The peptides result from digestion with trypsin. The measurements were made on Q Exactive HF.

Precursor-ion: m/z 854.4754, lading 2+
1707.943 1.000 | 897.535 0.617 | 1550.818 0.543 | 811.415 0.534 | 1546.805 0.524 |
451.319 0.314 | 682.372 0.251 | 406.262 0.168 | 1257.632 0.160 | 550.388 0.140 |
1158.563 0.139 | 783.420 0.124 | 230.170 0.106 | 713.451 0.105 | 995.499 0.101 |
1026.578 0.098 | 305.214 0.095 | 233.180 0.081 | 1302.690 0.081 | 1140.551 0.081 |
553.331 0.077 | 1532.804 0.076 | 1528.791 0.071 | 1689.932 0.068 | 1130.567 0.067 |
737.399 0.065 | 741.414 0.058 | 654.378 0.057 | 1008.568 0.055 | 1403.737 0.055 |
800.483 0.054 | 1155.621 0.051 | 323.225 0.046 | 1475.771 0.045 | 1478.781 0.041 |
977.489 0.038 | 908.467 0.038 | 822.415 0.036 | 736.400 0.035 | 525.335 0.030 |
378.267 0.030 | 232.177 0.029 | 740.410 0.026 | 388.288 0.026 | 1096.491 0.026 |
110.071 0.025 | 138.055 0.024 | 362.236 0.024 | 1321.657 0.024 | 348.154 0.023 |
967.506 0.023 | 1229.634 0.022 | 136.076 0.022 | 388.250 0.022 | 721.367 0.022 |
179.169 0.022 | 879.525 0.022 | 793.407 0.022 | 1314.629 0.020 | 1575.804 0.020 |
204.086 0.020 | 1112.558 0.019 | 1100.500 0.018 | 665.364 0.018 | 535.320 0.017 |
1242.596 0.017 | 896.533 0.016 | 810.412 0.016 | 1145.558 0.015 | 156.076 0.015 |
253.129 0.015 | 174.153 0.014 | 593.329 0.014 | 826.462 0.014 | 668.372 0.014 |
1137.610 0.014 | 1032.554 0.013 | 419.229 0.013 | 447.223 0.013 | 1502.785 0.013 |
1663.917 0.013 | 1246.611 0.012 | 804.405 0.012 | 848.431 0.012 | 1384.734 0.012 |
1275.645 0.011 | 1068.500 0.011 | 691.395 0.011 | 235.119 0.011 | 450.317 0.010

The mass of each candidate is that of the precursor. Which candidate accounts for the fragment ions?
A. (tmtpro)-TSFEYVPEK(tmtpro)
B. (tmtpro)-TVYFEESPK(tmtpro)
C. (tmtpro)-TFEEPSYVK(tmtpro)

The answer is C. Number of matched b and y ions: 4 for A, 4 for B and 16 for C.

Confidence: 99%
Identified fragments:
- prec, 1707.94
- y5, 897.54
- b4, 811.42
- y1, 451.32
- b3, 682.37
- b1, 406.26
- b8, 1257.63
- y2, 550.39
- b7, 1158.56
- a4, 783.42
- y3, 713.45
- b6, 995.50
- y6, 1026.58
- cleaved tag, 305.21
- y8, 1302.69
- b7-H2O, 1140.55
- b2, 553.33
- a7, 1130.57
- a3, 654.38
- y6-H2O, 1008.57
- y4, 800.48
- y7, 1155.62
- b6-H2O, 977.49
- b5, 908.47
- a2, 525.34
- a1, 378.27
- int(PSY), 348.15
- a6, 967.51
- a8, 1229.63
- Y immonium, 136.08
- y5-H2O, 879.53
- b4-H2O, 793.41
- b2-H2O, 535.32
- y7-H2O, 1137.61
- int(PSYV), 447.22